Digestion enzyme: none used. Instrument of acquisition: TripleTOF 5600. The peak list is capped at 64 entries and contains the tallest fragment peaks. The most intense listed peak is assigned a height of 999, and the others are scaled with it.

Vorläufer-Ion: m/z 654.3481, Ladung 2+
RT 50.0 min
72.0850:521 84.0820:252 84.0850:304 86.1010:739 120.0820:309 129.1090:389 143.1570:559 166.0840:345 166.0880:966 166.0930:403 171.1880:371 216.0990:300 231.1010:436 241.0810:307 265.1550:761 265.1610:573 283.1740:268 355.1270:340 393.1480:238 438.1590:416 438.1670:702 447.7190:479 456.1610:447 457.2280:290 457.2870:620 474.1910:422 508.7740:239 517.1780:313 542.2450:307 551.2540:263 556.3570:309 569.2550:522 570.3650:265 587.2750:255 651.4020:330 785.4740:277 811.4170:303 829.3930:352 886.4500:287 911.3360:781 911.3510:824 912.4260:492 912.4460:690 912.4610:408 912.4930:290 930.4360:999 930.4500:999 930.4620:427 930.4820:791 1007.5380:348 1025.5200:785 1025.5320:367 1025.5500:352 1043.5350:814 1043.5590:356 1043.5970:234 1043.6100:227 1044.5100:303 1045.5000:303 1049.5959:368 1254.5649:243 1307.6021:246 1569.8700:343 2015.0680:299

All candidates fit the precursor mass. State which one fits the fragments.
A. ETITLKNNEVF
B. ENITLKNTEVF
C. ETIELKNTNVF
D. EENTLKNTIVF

Option D. b and y ions matched to peaks: 4 for A, 3 for B, 4 for C and 8 for D.

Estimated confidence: very strong, 99%
Interpreted peaks:
166.0880 → y1
265.1550 → y2
1049.5959 → y9
474.1910 → b4
587.2750 → b5
829.3930 → b7
930.4500 → b8
1043.5350 → b9
241.0810 → b2-H2O
355.1270 → b3-H2O
569.2550 → b5-H2O
912.4460 → b8-H2O
1025.5320 → b9-H2O
231.1010 → a2
84.0820 → immonium K-NH3
120.0820 → immonium F